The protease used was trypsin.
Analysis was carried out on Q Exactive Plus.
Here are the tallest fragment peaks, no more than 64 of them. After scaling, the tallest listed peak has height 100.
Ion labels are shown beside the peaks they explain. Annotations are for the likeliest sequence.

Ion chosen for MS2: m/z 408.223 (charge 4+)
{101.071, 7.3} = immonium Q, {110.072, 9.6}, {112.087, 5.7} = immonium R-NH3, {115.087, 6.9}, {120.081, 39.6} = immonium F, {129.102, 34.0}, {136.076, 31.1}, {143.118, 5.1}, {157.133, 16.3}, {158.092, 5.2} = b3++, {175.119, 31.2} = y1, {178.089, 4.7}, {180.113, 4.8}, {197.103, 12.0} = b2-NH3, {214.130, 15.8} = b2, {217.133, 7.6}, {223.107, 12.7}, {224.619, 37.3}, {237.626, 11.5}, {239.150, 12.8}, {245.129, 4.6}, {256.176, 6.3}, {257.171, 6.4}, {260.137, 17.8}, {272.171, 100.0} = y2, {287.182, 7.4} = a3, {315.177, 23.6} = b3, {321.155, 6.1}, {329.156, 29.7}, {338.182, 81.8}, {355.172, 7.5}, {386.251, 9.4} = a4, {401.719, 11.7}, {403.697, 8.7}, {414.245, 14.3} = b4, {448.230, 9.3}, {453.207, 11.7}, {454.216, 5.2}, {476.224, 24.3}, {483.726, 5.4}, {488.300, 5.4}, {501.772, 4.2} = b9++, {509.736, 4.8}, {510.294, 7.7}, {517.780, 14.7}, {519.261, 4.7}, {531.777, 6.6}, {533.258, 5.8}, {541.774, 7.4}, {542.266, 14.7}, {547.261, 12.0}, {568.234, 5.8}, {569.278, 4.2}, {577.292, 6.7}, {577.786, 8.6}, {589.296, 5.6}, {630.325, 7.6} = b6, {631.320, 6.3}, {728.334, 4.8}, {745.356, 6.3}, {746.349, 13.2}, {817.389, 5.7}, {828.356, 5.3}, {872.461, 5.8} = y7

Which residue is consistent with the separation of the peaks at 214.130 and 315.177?
Measured gap 101.047 versus residue mass 101.048: a match to threonine (T).

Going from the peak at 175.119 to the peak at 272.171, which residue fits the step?
With a residue mass of 97.053, proline (P) matches the gap of 97.052.

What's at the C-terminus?
Residue: arginine (R).

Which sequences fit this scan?
1) RGTVTDKPFQLDPR (near certain, 99%)

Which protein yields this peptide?
Uncharacterized protein (110678777, A0A6I8U4P4), residues 363 to 376.